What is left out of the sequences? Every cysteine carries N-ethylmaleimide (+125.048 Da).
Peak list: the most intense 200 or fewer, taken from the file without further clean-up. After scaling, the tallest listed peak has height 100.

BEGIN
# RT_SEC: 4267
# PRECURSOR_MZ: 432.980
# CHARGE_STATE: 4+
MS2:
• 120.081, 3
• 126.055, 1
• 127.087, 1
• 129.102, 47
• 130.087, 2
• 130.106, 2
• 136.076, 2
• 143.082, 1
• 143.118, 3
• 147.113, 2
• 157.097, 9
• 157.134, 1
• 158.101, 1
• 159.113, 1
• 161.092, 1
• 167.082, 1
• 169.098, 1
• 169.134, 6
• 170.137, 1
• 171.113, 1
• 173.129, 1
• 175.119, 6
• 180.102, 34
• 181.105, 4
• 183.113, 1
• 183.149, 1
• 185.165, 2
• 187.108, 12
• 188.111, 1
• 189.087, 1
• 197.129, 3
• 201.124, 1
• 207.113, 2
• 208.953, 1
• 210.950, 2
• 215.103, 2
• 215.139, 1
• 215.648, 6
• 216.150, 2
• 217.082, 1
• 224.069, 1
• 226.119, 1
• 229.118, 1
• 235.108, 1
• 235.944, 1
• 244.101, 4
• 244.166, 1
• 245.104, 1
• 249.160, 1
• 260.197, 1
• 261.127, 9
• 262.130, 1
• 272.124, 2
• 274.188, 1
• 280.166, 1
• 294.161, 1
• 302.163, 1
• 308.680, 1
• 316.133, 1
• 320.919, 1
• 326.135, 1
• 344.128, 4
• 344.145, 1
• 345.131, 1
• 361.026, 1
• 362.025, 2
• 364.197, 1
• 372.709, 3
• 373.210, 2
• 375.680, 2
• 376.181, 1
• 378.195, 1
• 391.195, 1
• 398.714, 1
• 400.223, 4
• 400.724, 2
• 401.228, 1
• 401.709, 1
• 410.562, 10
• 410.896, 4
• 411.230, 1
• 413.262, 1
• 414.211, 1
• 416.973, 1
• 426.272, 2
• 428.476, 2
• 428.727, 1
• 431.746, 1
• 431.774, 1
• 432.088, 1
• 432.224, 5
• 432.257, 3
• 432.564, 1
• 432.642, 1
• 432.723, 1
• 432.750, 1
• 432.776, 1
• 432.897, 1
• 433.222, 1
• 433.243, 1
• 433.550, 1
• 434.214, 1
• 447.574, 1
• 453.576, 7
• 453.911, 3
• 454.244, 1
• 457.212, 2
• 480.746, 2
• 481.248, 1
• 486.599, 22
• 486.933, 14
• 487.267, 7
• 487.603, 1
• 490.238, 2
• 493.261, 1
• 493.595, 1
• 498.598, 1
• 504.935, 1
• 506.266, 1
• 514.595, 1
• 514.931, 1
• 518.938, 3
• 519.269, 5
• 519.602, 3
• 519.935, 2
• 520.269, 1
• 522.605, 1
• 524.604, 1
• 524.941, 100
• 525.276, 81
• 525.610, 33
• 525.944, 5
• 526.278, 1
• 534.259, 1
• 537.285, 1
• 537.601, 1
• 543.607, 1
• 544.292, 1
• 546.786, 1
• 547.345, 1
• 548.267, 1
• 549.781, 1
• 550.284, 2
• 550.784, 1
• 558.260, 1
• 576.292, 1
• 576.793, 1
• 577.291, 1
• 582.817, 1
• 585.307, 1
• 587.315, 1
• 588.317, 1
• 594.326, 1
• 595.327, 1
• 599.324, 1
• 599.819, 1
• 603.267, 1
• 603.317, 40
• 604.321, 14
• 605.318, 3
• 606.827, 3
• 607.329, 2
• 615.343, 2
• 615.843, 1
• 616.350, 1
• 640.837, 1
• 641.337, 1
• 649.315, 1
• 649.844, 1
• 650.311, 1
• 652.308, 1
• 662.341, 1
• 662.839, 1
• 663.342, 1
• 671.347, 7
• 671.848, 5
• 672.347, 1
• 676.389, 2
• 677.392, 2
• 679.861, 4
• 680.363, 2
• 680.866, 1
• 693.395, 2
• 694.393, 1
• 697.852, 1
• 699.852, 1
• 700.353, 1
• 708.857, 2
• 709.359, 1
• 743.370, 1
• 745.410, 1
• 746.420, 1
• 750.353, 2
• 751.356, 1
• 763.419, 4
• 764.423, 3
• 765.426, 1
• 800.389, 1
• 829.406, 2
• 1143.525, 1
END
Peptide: GVDVELRSEQGEVRR (0.99)
Elemental formula: C70H121N25O26
Explained intensity: 62%
Bond coverage: 12 of 14
Peak assignments:
- 129.102: a2
- 130.106: a2 isotope
- 157.097: b2
- 158.101: b2 isotope
- 175.119: y1
- 187.108: internal VD-CO
- 188.111: internal VD-CO isotope
- 189.087: internal SE-CO
- 201.124: internal VE-CO
- 215.103: internal VD
- 215.648: y3++
- 216.150: y3++ isotope
- 217.082: internal SE
- 229.118: internal VE
- 272.124: b3
- 280.166: y4++
- 308.680: y5++
- 326.135: internal DVE-H2O
- 344.145: internal DVE
- 364.197: y6-NH3++
- 372.709: y6++
- 373.210: y6++ isotope
- 410.562: y10+++
- 410.896: y10+++ isotope
- 411.230: y10+++ 2nd isotope
- 413.262: y3-NH3
- 428.476: parent-H2O++++
- 428.727: b8++
- 453.576: y11+++
- 453.911: y11+++ isotope
- 454.244: y11+++ 2nd isotope
- 480.746: y8++
- 481.248: y8++ isotope
- 486.599: y12+++
- 486.933: y12+++ isotope
- 487.267: y12+++ 2nd isotope
- 487.603: y12+++ 3rd isotope
- 518.938: b14+++
- 524.941: y13+++
- 525.276: y13+++ isotope
- 525.610: y13+++ 2nd isotope
- 525.944: y13+++ 3rd isotope
- 550.284: y9-NH3++
- 550.784: y9-NH3++ isotope
- 599.324: y5-NH3
- 606.827: y10-NH3++
- 607.329: y10-NH3++ isotope
- 615.343: y10++
- 615.843: y10++ isotope
- 616.350: y10++ 2nd isotope
- 671.347: y11-NH3++
- 671.848: y11-NH3++ isotope
- 672.347: y11-NH3++ 2nd isotope
- 679.861: y11++
- 680.363: y11++ isotope
- 680.866: y11++ 2nd isotope
- 699.852: b13++
- 700.353: b13++ isotope

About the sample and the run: Sample source (organism): Drosophila melanogaster. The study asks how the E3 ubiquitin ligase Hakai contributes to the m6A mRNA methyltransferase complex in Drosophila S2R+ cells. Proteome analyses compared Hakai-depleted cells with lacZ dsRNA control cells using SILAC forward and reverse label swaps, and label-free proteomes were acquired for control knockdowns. Sample conditions: strain: S2R+; material: cells; genotype: control knockdown (lacZ dsRNA). For digestion, trypsin was used. The spectra come from Q Exactive Plus, and fragmentation was by HCD.